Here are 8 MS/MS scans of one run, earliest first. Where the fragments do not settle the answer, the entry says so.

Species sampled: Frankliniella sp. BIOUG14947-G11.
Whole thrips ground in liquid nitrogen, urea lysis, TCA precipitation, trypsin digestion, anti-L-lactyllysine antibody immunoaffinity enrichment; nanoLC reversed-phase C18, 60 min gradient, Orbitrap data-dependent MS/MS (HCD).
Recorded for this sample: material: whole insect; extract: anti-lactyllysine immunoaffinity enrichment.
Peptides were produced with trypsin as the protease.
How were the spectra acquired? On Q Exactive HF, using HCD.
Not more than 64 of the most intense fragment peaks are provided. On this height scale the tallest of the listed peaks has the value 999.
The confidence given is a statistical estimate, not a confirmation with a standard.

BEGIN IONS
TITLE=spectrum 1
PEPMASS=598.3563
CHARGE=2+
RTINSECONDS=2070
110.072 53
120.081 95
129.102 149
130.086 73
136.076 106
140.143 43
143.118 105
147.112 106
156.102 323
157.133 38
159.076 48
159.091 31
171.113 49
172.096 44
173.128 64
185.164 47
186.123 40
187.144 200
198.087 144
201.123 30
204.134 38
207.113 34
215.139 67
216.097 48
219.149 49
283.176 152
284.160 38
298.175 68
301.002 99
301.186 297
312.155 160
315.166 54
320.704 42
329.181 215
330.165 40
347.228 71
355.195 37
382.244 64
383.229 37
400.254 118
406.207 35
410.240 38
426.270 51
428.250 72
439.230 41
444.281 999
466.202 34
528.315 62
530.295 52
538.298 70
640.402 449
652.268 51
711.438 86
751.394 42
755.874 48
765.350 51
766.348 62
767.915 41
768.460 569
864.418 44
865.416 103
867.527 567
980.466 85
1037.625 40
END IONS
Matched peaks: {"147.112": "y1 +K", "347.228": "y2 +K(+72.02)", "444.281": "y3 +P", "640.402": "y5 +PV", "711.438": "y6 +A", "768.460": "y7 +G", "867.527": "y8 +V", "1037.625": "y10 +GI", "159.076": "b2 +GT", "216.097": "b3 +G", "329.181": "b4 +I", "428.250": "b5 +V", "129.102": "y1-18", "130.086": "y1-17", "426.270": "y3-18", "198.087": "b3-18", "410.240": "b5-18", "538.298": "b7-18", "301.186": "a4", "400.254": "a5", "143.118": "int(GI-28)", "171.113": "int(GI)", "298.175": "int(PK(+72.02))"}
Possible identities: {"GTGIVGAPVPK(+72.02)K": "fairly high, 90%"}
Neutral mass: 1194.698 Da; Order taken from the database: G1-T2, P8-V9

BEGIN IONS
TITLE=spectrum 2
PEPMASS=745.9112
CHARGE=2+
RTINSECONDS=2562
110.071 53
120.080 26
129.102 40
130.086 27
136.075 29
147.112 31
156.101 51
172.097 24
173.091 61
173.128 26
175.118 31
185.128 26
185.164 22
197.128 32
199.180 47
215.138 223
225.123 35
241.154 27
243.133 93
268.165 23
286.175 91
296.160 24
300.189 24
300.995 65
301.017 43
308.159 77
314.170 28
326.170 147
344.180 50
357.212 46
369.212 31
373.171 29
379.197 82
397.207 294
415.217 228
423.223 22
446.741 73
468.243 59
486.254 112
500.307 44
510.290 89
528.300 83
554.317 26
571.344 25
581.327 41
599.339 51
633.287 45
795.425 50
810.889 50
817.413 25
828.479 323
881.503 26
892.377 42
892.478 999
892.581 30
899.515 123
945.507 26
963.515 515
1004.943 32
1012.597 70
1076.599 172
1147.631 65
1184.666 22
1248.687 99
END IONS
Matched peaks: {"147.112": "y1 +K", "795.425": "y6", "892.478": "y7 +P", "446.741": "y7^2", "963.515": "y8 +A", "1076.599": "y9 +L", "1147.631": "y10 +A", "1248.687": "y11 +T", "243.133": "b2 +EI", "344.180": "b3 +T", "415.217": "b4 +A", "528.300": "b5 +L", "599.339": "b6 +A", "129.102": "y1-18", "130.086": "y1-17", "828.479": "y7-64", "899.515": "y8-64", "945.507": "y8-18", "1012.597": "y9-64", "225.123": "b2-18", "326.170": "b3-18", "397.207": "b4-18", "510.290": "b5-18", "581.327": "b6-18", "215.138": "a2", "500.307": "a5", "571.344": "a6", "173.091": "int(TA)", "185.128": "int(AL)", "268.165": "int(ITA-18)", "286.175": "int(ITA)", "357.212": "int(TALA)", "369.212": "int(LAPS)", "633.287": "int(PSTM(+15.99)K(+72.02))"}
Possible identities: {"EITALAPSTM(+15.99)K(+72.02)IK": "fairly high, 90%"}
Neutral mass: 1489.808 Da; Order taken from the database: E1-I2, S8-I12

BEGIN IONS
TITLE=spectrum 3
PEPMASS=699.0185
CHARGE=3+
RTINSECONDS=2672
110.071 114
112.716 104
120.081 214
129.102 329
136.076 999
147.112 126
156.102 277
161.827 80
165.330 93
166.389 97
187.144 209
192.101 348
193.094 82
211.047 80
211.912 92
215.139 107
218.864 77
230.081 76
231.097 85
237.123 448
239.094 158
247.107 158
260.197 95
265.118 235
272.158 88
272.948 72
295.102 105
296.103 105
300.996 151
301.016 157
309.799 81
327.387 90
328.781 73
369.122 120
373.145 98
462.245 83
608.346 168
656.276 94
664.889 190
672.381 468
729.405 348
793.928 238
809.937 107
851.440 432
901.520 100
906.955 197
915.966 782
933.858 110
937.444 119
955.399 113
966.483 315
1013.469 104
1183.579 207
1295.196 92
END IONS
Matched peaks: {"462.245": "y3 +WTR", "672.381": "y5 +PI", "901.520": "y7 +TK", "608.346": "y9^2 +NK(+72.02)", "664.889": "y10^2 +L", "729.405": "y11^2 +E", "793.928": "y12^2 +E", "851.440": "y13^2 +D", "915.966": "y14^2 +E", "966.483": "y15^2 +T", "265.118": "b2 +YT", "906.955": "y14-18^2", "247.107": "b2-18", "237.123": "a2", "231.097": "int(TE)", "136.076": "imm Y"}
Possible identities: {"YTEDEELNK(+72.02)TKPIWTR": "medium, 80%"}
Neutral mass: 2094.034 Da

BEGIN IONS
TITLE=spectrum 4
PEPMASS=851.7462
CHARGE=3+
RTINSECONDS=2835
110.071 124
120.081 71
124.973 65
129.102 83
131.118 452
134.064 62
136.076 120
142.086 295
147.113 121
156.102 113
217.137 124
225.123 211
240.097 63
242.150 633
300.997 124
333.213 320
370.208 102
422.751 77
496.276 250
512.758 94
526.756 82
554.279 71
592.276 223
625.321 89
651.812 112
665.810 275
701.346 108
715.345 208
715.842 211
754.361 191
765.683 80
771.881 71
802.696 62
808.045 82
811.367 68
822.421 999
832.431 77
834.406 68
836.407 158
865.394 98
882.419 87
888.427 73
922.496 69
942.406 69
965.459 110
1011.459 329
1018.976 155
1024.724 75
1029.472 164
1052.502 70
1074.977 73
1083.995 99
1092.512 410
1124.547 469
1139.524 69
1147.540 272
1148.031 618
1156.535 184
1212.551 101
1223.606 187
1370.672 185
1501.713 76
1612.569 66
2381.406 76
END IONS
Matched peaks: {"147.113": "y1 +K", "333.213": "y2 +K(+58.01)", "496.276": "y3 +Y", "625.321": "y4 +E", "754.361": "y5 +E", "882.419": "y6 +Q", "1011.459": "y7 +E", "1124.547": "y8 +L", "1223.606": "y9 +V", "1370.672": "y10 +F", "1501.713": "y11 +M", "888.427": "y13^2 +HH", "1018.976": "y15^2 +FN", "1092.512": "y16^2 +F", "1156.535": "y17^2 +Q", "242.150": "b2 +LQ", "370.208": "b3 +Q", "1052.502": "b8", "526.756": "b8^2", "592.276": "b9^2 +M", "665.810": "b10^2 +F", "715.345": "b11^2 +V", "771.881": "b12^2 +L", "836.407": "b13^2 +E", "1029.472": "b16^2 +QEE", "129.102": "y1-18", "865.394": "y6-17", "1083.995": "y16-17^2", "1147.540": "y17-18^2", "1148.031": "y17-17^2", "225.123": "b2-17", "110.071": "imm H", "120.081": "imm F", "136.076": "imm Y", "715.842": "b11^2 isotope"}
Possible identities: {"LQQFFNHHMFVLEQEEYK(+58.01)K": "medium, 75%"}
Neutral mass: 2552.217 Da

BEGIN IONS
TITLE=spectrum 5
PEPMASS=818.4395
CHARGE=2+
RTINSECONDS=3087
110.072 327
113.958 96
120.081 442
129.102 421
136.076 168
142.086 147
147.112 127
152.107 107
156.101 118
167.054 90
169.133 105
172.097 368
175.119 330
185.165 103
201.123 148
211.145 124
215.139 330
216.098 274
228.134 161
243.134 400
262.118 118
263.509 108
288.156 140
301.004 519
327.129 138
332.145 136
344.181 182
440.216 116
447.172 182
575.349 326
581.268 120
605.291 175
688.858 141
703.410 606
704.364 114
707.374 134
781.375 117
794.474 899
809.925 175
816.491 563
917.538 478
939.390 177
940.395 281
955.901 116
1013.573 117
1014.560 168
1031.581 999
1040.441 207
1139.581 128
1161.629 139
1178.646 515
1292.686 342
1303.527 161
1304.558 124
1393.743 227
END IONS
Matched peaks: {"175.119": "y1 +R", "575.349": "y4 +TK(+58.01)L", "703.410": "y5 +Q", "816.491": "y6 +L", "917.538": "y7 +T", "1031.581": "y8 +N", "1178.646": "y9 +F", "1292.686": "y10 +N", "1393.743": "y11 +T", "243.134": "b2 +LE", "344.181": "b3 +T", "605.291": "b5 +NF", "1013.573": "y8-18", "1014.560": "y8-17", "1161.629": "y9-17", "688.858": "y11-17^2", "440.216": "b4-18", "215.139": "a2", "809.925": "prec-17^2", "216.098": "int(TN)", "262.118": "int(NF)", "288.156": "int(TK(+58.01))", "120.081": "imm F"}
Possible identities: {"LETNFNTLQTK(+58.01)LR": "medium, 70%"}
Neutral mass: 1634.864 Da

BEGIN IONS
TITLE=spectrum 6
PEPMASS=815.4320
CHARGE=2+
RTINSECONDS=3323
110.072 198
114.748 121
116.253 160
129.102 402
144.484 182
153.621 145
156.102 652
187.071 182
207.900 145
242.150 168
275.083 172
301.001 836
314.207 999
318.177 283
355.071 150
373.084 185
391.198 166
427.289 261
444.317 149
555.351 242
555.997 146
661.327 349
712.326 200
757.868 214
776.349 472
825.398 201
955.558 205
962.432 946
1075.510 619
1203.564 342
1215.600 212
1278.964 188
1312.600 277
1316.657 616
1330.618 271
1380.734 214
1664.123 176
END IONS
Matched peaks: {"661.327": "y6", "776.349": "y7 +D", "962.432": "y8 +W", "1075.510": "y9 +I", "1203.564": "y10 +Q", "1316.657": "y11 +L", "314.207": "b2 +IK(+72.02)", "427.289": "b3 +L", "555.351": "b4 +Q", "242.150": "int(LQ)"}
Possible identities: {"IK(+72.02)LQIWDTAGQER": "fairly high, 90%"}
Neutral mass: 1628.849 Da; Order taken from the database: I1-K2, T8-R13

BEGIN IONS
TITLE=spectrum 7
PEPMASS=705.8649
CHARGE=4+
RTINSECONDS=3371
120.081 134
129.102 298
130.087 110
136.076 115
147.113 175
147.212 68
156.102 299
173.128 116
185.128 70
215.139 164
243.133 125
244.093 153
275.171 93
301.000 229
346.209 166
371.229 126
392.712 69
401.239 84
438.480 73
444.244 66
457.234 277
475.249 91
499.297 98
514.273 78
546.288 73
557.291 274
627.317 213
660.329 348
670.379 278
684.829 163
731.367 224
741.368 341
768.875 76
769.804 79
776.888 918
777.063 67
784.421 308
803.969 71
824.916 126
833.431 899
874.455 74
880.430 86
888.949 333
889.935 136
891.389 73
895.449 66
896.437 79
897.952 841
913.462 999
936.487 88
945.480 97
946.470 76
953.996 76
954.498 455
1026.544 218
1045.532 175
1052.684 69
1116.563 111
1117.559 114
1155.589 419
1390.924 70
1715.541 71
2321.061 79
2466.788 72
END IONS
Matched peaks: {"147.113": "y1 +K", "275.171": "y2 +Q", "346.209": "y3 +A", "475.249": "y4 +E", "546.288": "y5 +A", "660.329": "y6 +N", "731.367": "y7 +A", "1045.532": "y9 +NK(+72.02)", "1116.563": "y10 +A", "627.317": "y11^2 +H", "684.829": "y12^2 +D", "741.368": "y13^2 +L", "776.888": "y14^2 +A", "833.431": "y15^2 +I", "897.952": "y16^2 +E", "954.498": "y17^2 +L", "371.229": "b3 +KLE", "557.291": "b5 +AD", "670.379": "b6 +I", "784.421": "b7 +N", "392.712": "b7^2", "913.462": "b8 +E", "457.234": "b8^2", "1026.544": "b9 +L", "1155.589": "b10 +E", "945.480": "b17^2", "129.102": "y1-18", "130.087": "y1-17", "824.916": "y15-17^2", "888.949": "y16-18^2", "895.449": "b8-18", "896.437": "b8-17", "936.487": "b17-18^2", "185.128": "int(IA)", "215.139": "int(LE-28)", "243.133": "int(LE)", "244.093": "int(NE)", "1117.559": "y10 isotope"}
Possible identities: {"KLEADINELEIALDHANK(+72.02)ANAEAQK": "fairly high, 90%"}
Neutral mass: 2819.430 Da; Order taken from the database: K1-E3, A4-D5

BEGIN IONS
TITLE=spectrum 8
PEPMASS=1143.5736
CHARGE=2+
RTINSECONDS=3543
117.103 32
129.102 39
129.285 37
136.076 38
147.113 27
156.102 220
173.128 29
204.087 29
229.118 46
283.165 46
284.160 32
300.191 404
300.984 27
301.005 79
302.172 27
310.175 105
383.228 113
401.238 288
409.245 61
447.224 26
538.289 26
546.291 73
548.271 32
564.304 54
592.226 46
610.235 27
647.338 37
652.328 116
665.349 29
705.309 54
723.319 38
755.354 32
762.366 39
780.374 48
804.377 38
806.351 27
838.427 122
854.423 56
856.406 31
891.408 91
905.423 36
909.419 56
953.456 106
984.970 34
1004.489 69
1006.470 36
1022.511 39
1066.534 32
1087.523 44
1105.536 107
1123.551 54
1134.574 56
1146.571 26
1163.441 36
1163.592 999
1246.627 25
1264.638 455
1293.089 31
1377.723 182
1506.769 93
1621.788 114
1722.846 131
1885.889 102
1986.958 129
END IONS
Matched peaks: {"147.113": "y1 +K", "310.175": "y2 +Y", "409.245": "y3 +V", "538.289": "y4 +E", "652.328": "y5 +N", "838.427": "y7 +SV", "953.456": "y8 +D", "1066.534": "y9 +I", "1163.592": "y10 +P", "1264.638": "y11 +T", "1377.723": "y12 +L", "1506.769": "y13 +E", "1621.788": "y14 +D", "1722.846": "y15 +T", "1885.889": "y16 +Y", "1986.958": "y17 +T", "300.191": "b2 +VK(+72.02)", "401.238": "b3 +T", "564.304": "b4 +Y", "665.349": "b5 +T", "780.374": "b6 +D", "909.419": "b7 +E", "1022.511": "b8 +L", "1123.551": "b9 +T", "129.102": "y1-18", "1146.571": "y10-17", "1246.627": "y11-18", "984.970": "y17-18^2", "283.165": "b2-17", "383.228": "b3-18", "546.291": "b4-18", "647.338": "b5-18", "762.366": "b6-18", "891.408": "b7-18", "1004.489": "b8-18", "1105.536": "b9-18", "1134.574": "prec-18^2", "229.118": "int(ID)", "284.160": "int(K(+72.02)T-18)", "302.172": "int(K(+72.02)T)", "136.076": "imm Y"}
Possible identities: {"VK(+72.02)TYTDELTPIDSVNEVYK": "fairly high, 90%"}
Neutral mass: 2285.133 Da; Order taken from the database: V1-K2, S13-V14